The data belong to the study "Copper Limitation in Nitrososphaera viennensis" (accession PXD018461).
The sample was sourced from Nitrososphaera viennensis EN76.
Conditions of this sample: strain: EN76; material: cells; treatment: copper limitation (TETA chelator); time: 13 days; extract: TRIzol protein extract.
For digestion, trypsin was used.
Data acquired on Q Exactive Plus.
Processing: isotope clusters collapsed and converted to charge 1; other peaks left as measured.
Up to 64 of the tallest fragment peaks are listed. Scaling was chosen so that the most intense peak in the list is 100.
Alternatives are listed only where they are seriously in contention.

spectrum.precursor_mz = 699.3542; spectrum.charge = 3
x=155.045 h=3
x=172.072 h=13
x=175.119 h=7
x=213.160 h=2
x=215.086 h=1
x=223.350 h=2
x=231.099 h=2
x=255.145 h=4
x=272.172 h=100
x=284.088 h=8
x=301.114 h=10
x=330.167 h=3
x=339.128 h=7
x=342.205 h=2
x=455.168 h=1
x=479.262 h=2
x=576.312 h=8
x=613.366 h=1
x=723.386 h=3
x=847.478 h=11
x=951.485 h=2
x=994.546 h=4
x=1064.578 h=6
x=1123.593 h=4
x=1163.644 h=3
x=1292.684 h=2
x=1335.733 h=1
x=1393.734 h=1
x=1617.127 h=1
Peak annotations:
m/z 272.172: y2
m/z 172.072: b2
m/z 847.478: y7
m/z 301.114: b3
m/z 576.312: internal-PHLID
m/z 284.088: b3-NH3
m/z 175.119: y1
m/z 1123.593: y9
m/z 994.546: y8
m/z 255.145: y2-NH3
m/z 155.045: b2-NH3
m/z 330.167: internal-TEV
m/z 213.160: internal-VL
m/z 231.099: internal-TE
m/z 479.262: internal-HLID
m/z 342.205: internal-EVL
m/z 1335.733: y11
m/z 613.366: y5
Top hit: GNEMTEVLVEFPHLIDPR
How sure: high, 99%
Alternatives: nothing close
PTMs: none | Theoretical neutral mass: 2095.0408 Da | Bond coverage: 9 of 17 | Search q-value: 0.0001 | Source protein: A-type ATP synthase subunit A (atpA, A0A060HN08) | Protein's organism: Nitrososphaera viennensis | Stretches of unproven order: G1-N2, M4-V7, L8-V9, P12-H13, L14-D16